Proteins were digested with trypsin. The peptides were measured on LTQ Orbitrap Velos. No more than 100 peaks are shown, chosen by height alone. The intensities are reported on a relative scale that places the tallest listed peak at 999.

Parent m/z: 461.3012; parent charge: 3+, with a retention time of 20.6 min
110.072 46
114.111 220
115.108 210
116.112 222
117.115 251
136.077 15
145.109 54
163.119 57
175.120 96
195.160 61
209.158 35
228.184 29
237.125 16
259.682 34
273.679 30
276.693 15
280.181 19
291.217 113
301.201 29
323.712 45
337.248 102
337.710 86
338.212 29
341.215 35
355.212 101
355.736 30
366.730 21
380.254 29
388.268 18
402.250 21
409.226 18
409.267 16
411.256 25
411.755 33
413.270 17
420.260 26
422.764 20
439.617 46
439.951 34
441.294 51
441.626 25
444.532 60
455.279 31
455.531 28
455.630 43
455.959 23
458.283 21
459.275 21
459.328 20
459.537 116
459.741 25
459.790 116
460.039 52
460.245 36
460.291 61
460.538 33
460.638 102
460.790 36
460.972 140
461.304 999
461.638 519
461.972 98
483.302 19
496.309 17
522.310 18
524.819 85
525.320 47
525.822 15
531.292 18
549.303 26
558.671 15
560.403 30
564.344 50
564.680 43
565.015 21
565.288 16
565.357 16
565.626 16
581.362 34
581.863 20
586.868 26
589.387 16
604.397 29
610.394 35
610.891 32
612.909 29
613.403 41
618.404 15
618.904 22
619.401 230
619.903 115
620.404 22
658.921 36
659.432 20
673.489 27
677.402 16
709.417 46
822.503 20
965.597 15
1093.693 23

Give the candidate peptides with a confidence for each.
1. [iTRAQ4plex]-K[iTRAQ4plex]YEIIK[iTRAQ4plex]R: 90%

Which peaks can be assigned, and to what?
461.304 is parent+++, 461.638 is parent+++ isotope, 117.115 is tag reporter, 116.112 is tag reporter, 114.111 is tag reporter, 115.108 is tag reporter, 337.248 is y4++, 355.212 is b3++, 461.972 is parent+++ 2nd isotope, 175.120 is y1, 145.109 is cleaved tag, 709.417 is b3, 455.630 is parent-NH3+++, 209.158 is b1++, 411.755 is b4++, 560.403 is y3, 604.397 is b6++, 673.489 is y4, 822.503 is b4, 483.302 is y6++, 136.077 is imm. Y, 965.597 is y6